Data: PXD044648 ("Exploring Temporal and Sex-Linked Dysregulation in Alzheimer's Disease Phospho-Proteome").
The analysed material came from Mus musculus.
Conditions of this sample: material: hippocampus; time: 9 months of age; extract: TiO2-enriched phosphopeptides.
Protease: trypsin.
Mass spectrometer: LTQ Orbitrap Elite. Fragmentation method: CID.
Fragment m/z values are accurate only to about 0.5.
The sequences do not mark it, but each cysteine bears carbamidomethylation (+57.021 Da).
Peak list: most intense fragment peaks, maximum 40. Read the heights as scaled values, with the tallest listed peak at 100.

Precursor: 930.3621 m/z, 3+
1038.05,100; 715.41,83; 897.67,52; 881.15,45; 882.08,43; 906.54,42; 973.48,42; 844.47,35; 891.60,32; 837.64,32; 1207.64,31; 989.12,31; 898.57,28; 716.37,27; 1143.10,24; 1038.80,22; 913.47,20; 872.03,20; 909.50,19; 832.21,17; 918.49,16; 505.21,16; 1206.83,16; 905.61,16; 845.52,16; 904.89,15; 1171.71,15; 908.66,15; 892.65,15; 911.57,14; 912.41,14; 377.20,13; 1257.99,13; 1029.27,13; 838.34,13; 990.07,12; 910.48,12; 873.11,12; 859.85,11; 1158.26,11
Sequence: KDEES[+79.9663]DEEEEEEEEEEPLGATTR - 90%
Elemental formula: C107H166N27O58P
Mass error: +1.3 ppm
Bond coverage: 6 of 22
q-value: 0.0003
Protein: Biorientation of chromosomes in cell division protein 1-like 1 (Bod1l, E9Q6J5)
Species: Mus musculus
Observed mass: 2788.064 Da
Stretches of unproven order: K1-E14, P17-L18, T21-R23
Ions assigned:
- y(3), 377.20
- y(5), 505.21
- y(7), 715.41
- y(7) 13C, 716.37
- y(8), 844.47
- y(8) 13C, 845.52
- b(14)-H3PO4++, 859.85
- p-H3PO4+++, 897.67
- b(14)++, 908.66
- y(9), 973.48
- b(16)-H3PO4++, 989.12
- b(16)++, 1038.05
- b(18)++, 1143.10
- b(20)-H3PO4++, 1158.26
- b(19)++, 1171.71
- b(20)++, 1206.83